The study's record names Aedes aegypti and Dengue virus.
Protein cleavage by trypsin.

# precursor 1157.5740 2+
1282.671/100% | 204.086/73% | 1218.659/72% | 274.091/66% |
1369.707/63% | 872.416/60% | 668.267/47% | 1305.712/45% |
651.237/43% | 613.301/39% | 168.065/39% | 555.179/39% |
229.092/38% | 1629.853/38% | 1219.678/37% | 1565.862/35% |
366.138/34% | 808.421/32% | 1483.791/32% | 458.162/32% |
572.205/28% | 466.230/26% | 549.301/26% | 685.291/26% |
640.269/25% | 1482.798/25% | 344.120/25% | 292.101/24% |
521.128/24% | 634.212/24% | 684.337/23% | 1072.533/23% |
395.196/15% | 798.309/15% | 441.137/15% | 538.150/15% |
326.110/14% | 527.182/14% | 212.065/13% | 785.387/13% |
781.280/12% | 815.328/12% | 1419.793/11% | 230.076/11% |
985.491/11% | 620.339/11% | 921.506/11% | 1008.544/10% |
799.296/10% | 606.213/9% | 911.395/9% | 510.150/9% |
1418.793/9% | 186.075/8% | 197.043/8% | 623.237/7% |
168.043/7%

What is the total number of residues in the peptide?
Length: 21 residues.

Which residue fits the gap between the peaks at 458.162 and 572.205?
Subtraction gives 114.043, which matches the residue mass of asparagine (N) (114.043).

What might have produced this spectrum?
NNNDNIFLSPLSISTAFAM(ox)TK
Confidence in the match: 99%

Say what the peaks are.
b2-NH3 (212.065), b2 (229.092), internal ND (230.076), b3-NH3 (326.110), internal NND (344.120), y3 (395.196), b4-NH3 (441.137), b4 (458.162), y4 (466.230), y5-CH4SO (549.301), b5-NH3 (555.179), b5 (572.205), y5 (613.301), y6-CH4SO (620.339), b6-NH3 (668.267), y6 (684.337), b6 (685.291), y7 (785.387), y8-CH4SO (808.421), b7-NH3 (815.328), y8 (872.416), y9-CH4SO (921.506), y9 (985.491), y10 (1072.533), y12 (1282.671), y13-CH4SO (1305.712), y13 (1369.707), y14-CH4SO (1418.793), y14-CH4SO isotope (1419.793), y14 (1482.798), y14 isotope (1483.791), y15-CH4SO (1565.862), y15 (1629.853)

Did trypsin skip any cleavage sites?
No.

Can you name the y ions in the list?
y3, y4, y5, y6, y7, y8, y9, y10, y12, y13, y14 and y15.

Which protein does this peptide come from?
Antithrombin-III (SERPINC1, P41361, Bos taurus), residues 104 to 124.

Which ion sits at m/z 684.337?
The annotation at m/z 684.337 is y6, which stands for the last 6 residues (AFAMTK), charge 1+.